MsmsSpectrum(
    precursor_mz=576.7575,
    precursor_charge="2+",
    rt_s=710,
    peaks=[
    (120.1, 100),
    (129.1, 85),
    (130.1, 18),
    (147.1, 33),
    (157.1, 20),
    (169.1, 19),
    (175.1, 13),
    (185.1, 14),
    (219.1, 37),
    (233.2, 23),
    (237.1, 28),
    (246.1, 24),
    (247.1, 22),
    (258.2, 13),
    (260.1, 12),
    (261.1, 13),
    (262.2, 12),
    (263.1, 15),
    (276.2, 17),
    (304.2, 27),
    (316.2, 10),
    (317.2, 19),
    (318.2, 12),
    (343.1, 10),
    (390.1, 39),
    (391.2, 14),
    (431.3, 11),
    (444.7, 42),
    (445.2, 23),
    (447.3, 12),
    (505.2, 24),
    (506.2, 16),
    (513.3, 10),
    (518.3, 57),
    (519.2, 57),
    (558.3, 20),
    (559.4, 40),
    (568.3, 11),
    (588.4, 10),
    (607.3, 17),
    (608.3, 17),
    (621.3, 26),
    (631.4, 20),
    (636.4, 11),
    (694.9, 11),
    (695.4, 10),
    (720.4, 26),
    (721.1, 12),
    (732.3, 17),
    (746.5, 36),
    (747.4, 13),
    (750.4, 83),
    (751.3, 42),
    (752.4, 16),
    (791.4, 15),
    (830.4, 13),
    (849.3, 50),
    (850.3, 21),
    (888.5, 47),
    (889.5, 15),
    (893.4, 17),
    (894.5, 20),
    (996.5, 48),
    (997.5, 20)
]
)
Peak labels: 147.1 (y1 +K) | 391.2 (y3 +DE) | 506.2 (y4 +D) | 621.3 (y5 +D) | 750.4 (y6 +E) | 849.3 (y7 +V) | 996.5 (y8 +F) | 157.1 (b2 +GV) | 304.2 (b3 +F) | 258.2 (y2-H2O) | 732.3 (y6-H2O) | 129.1 (a2) | 276.2 (y2 or a3) | 120.1 (imm F) | 751.3 (y6 isotope) | 850.3 (y7 isotope) | 997.5 (y8 isotope)
Candidate: GVFVEDDDEK 99%
Mods: none
Theoretical neutral mass: 1151.4982 Da
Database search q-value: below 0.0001
Source protein: Pyridoxamine 5'-phosphate oxidase-related FMN-binding (Nmar_1106, A9A4M4)
Neutral mass: 1151.500 Da

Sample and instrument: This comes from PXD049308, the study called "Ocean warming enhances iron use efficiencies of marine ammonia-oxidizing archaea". Source organism: Nitrosopumilus maritimus SCM1. Sample details: strain: SCM1; material: whole cells; medium: trace metal clean medium with 1 mM ammonia. Peptides were produced with trypsin as the protease. Instrument: Orbitrap Fusion. Expect fragment mass errors of up to 0.5 m/z.